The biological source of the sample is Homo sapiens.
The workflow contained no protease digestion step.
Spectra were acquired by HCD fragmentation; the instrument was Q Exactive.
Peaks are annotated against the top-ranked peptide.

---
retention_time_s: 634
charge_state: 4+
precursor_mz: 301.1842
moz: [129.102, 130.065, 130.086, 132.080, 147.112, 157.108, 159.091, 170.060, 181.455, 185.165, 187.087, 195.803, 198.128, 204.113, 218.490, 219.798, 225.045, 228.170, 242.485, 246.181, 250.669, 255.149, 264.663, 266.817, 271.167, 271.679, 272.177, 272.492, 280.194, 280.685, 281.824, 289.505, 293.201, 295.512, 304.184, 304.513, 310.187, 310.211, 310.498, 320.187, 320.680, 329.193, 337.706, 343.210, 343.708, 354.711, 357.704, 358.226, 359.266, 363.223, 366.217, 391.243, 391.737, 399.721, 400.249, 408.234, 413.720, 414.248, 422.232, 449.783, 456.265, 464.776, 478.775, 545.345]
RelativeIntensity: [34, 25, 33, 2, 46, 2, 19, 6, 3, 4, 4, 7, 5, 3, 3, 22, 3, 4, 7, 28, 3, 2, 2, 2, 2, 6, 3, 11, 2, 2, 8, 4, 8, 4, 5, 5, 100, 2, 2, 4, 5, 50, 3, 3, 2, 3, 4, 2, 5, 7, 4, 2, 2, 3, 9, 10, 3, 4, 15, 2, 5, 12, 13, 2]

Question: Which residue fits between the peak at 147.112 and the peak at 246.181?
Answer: That is a gap of 99.069, so it matches valine (V) (residue mass 99.068).

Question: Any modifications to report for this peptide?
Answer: Negative.

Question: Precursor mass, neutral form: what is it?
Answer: From (m/z − 1.00728) × 4 we get 1200.708 Da.

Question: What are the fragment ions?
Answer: y1 = 147.112, y2 = 246.181, y3 = 359.266, y4 = 545.345, b4(2+) = 271.679, b4(3+) = 181.455, b5(2+) = 329.193, b5(3+) = 219.798, b6(2+) = 422.232, b6(3+) = 281.824, b7(2+) = 478.775, y1-H2O = 129.102, y1-NH3 = 130.086, y2-H2O = 228.170, y4-NH3(2+) = 264.663, b5-H2O(2+) = 320.187, b5-NH3(2+) = 320.680, b6-NH3(2+) = 413.720, Imm-W = 159.091

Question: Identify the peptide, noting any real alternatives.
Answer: RTKRDWLVK
How sure: very high
Could also be: none found

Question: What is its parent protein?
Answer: Induced myeloid leukemia cell differentiation protein Mcl-1 (MCL1, Q07820), residues 300 to 308.

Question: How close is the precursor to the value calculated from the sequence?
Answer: Since the calculated m/z is 301.1846, the error works out to -1.2 ppm.